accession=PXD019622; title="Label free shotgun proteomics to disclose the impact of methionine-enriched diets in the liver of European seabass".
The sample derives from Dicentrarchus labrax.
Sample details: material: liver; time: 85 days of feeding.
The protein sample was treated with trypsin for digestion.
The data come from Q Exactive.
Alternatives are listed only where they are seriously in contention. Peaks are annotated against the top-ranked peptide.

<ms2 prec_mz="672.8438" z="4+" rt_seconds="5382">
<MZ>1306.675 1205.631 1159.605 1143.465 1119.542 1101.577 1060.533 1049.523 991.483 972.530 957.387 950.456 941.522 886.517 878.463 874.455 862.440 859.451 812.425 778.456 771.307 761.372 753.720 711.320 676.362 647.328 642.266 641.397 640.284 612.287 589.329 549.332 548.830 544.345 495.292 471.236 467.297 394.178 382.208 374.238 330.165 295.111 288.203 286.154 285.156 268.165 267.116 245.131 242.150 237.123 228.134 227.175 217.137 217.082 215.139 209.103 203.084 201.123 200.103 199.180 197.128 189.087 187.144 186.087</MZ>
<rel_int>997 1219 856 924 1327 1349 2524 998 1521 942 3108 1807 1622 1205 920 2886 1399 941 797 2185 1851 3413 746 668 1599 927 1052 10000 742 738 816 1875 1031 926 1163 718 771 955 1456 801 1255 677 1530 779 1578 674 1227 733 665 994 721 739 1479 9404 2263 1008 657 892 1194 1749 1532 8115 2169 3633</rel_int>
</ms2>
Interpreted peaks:
mz,ion
374.24,y_3
544.35,y_5
641.40,y_6
778.46,y_7
941.52,y_8
1205.63,y_10
1306.68,y_11
878.46,y_16++
217.08,b_2
330.17,b_3
189.09,a_2
200.10,internal-AAG
242.15,internal-AGL
268.17,internal-PGI
285.16,internal-GIN
382.21,internal-PGIN
495.29,internal-PGINL
Putative IDs: {"SELTAGSTWHAAGLTTYYHPGINLK": "highly likely"}
Modified residues: none
Elemental formula: C122H182N32O37
Calculated monoisotopic mass: 2687.3344 Da
Matched intensity: 41%
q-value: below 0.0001
Species: Dicentrarchus labrax
Observed mass: 2687.346 Da